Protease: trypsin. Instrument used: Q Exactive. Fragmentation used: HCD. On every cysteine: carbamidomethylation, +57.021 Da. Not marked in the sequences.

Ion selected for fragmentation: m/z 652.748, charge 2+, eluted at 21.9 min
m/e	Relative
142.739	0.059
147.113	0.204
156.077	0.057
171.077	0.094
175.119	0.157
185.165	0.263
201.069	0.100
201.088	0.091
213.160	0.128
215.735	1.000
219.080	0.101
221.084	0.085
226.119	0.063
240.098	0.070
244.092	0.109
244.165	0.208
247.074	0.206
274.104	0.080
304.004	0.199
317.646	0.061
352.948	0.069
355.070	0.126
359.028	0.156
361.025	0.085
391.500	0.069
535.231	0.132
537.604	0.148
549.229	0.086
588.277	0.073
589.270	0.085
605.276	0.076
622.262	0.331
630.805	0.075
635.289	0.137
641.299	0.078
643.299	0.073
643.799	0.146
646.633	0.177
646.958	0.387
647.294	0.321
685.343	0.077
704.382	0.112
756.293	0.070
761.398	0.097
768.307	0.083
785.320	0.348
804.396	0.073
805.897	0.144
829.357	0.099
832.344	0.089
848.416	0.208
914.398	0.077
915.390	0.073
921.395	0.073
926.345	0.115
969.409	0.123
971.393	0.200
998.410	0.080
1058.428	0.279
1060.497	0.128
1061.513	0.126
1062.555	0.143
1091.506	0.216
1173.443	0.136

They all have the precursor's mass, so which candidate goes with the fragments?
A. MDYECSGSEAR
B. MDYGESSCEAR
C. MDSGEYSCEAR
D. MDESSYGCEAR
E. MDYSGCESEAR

It is C, MDSGEYSCEAR. A count of matched b and y ions gives 4 for A, 6 for B, 8 for C, 5 for D and 4 for E.

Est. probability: 99%
Interpreted peaks: 175.12 [y1+] | 219.08 [a2+] | 247.07 [b2+] | 274.10 [SGE internal] | 535.23 [y4+] | 622.26 [y5+] | 768.31 [y6-NH3+] | 785.32 [y6+] | 971.39 [y8+] | 1058.43 [y9+] | 1173.44 [y10+]